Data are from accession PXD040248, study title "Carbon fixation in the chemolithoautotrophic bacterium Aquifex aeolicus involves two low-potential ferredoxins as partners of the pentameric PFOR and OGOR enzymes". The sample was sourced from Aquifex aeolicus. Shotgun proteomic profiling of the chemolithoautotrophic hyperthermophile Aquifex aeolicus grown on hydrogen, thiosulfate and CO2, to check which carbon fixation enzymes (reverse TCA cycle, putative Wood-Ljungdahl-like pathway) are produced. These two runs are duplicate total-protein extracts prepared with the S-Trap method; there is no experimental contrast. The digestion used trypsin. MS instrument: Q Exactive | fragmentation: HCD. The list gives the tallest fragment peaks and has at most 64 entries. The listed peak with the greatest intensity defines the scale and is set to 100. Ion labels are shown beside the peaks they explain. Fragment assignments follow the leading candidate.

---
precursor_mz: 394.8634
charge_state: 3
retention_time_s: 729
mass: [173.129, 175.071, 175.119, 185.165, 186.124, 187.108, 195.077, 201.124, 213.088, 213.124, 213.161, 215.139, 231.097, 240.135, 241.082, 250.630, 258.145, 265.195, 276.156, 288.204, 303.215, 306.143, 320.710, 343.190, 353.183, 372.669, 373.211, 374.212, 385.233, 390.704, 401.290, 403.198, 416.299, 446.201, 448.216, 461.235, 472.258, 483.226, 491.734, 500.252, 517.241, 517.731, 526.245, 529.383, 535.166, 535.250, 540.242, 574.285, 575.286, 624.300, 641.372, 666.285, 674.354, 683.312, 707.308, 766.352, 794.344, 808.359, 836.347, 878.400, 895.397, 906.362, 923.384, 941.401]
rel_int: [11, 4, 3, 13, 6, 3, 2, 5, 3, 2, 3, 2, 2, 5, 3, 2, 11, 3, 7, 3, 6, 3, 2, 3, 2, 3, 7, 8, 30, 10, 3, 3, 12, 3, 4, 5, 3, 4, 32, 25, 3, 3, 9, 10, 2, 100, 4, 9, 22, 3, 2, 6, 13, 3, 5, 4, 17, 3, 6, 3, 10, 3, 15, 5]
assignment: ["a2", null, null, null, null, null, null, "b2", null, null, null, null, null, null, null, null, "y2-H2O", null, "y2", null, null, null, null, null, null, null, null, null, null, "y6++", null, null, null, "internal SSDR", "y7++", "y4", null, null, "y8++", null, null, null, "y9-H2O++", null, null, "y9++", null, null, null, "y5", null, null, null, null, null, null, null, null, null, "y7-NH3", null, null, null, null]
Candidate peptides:
1) LSSDRYGQEK (99%)
Chemical formula: C49H79N15O19 | Theoretical neutral mass: 1181.5677 Da | Backbone bonds with an ion: 7 of 9 | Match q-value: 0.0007 | Protein: Inosine-5'-monophosphate dehydrogenase (guaB, O67820) | Residues: 402-411 | Observed mass: 1181.568 Da | Order taken from the database: G7-Q8, E9-K10